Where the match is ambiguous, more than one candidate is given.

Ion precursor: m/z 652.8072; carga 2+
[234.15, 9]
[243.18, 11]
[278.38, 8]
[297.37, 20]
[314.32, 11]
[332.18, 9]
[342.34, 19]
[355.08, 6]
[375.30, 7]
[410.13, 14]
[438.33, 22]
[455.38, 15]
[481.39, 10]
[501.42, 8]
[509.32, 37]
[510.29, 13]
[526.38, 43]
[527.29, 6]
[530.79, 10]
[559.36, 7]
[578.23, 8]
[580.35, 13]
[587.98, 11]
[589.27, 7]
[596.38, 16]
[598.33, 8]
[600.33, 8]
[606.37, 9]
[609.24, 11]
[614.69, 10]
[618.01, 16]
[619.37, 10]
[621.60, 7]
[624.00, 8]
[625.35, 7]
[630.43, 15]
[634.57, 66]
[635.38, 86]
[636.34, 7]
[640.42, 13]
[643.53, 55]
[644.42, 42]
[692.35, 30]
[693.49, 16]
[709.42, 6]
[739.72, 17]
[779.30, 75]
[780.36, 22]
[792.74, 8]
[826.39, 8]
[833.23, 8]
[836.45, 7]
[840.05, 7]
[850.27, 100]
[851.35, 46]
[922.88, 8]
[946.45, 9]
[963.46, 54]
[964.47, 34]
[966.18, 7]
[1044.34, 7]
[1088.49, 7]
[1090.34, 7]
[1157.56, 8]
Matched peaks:
578.23  y5
692.35  y6
779.30  y7
850.27  y8
963.46  y9
243.18  b3
342.34  b4
455.38  b5
526.38  b6
946.45  y9-NH3
438.33  b5-NH3
509.32  b6-NH3
596.38  b7-NH3
709.42  b8-H2O
314.32  a4
643.53  precursor-H2O 2+
510.29  b6-NH3 iso1
527.29  b6 iso1
693.49  y6 iso1
780.36  y7 iso1
851.35  y8 iso1
964.47  y9 iso1
What it could be:
1) AGNVLASNDDSNK	99%
Precursor mass error: -0.4 ppm
Explained intensity: 54%
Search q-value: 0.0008
Observed mass: 1303.600 Da
Order taken from the database: A1-N3, D9-K13

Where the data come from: Species listed for the study: Bathymodiolus thermophilus and Bathymodiolus azoricus. The sample: material: gill tissue. Digested with trypsin. Fragments were measured at unit resolution, so match them within 0.5 m/z.